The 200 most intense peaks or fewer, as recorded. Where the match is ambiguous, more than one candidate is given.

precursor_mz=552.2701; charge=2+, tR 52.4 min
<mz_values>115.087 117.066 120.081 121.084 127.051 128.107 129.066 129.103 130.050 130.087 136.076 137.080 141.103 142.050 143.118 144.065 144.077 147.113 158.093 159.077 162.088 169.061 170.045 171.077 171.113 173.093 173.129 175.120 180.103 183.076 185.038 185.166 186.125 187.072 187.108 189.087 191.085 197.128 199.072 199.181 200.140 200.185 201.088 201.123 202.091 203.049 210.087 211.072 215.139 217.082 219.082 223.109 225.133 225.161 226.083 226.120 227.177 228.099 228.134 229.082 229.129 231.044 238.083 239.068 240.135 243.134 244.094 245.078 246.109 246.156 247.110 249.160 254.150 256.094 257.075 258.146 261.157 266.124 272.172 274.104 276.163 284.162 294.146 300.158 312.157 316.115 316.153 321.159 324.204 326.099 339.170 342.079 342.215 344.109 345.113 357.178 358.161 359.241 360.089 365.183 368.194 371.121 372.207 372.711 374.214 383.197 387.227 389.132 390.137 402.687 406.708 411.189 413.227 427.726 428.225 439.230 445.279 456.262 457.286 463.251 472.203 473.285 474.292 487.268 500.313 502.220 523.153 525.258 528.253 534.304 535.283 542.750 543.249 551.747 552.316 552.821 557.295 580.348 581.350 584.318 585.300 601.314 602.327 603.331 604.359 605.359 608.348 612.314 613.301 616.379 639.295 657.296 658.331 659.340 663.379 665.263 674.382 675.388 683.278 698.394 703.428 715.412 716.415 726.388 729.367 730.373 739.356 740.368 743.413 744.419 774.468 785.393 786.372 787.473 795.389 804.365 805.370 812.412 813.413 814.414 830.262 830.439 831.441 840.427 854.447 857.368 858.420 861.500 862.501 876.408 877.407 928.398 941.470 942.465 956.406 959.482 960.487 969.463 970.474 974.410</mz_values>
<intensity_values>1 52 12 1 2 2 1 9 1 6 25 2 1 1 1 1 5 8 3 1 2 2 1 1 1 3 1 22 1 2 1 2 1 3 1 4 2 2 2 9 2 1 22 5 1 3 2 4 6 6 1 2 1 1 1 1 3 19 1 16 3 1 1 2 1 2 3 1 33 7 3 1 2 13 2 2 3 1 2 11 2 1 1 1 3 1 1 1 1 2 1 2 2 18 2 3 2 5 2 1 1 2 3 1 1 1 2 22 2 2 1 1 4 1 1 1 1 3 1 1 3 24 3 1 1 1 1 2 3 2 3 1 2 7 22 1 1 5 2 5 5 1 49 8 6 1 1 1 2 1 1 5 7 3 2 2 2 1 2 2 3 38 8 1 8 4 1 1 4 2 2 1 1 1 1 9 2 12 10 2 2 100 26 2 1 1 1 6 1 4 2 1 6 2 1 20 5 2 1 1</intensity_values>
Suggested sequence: (cam)-SEDIENLAR 0.90
Modified residues: carbamidomethylation on the N-terminus
Molecular formula: C44H74N14O19
Calculated monoisotopic mass: 1102.5255 Da
Matched intensity: 52%
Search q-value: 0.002
Neutral mass: 1102.526 Da
What each peak is:
  117.066 a1
  158.093 y1-NH3
  175.120 y1
  200.140 int. NL-CO
  215.139 int. IE-CO
  217.082 int. ED-CO
  226.083 int. EN-H2O
  228.134 int. NL
  229.129 y2-NH3
  243.134 int. IE
  244.094 int. EN
  245.078 int. ED
  246.109 a2
  246.156 y2
  247.110 a2 13C
  256.094 b2-H2O
  274.104 b2
  339.170 int. IEN-H2O
  342.215 y3-NH3
  357.178 int. IEN
  358.161 int. EDI
  359.241 y3
  371.121 b3-H2O
  389.132 b3
  390.137 b3 13C
  456.262 y4-NH3
  472.203 int. DIEN
  473.285 y4
  474.292 y4 13C
  502.220 b4
  584.318 y5-H2O
  585.300 y5-NH3
  602.327 y5
  603.331 y5 13C
  715.412 y6
  716.415 y6 13C
  830.439 y7
  831.441 y7 13C
  941.470 y8-H2O
  942.465 y8-H2O 13C
  959.482 y8
  960.487 y8 13C

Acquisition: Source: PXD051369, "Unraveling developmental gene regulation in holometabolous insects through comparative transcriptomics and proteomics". The biological material was derived from Bombyx mori. The sample: material: whole animal; time: pupa, day 3 post-pupation; stage: pupa. Proteolytic enzyme: trypsin. Measured on Orbitrap Exploris 480 (HCD).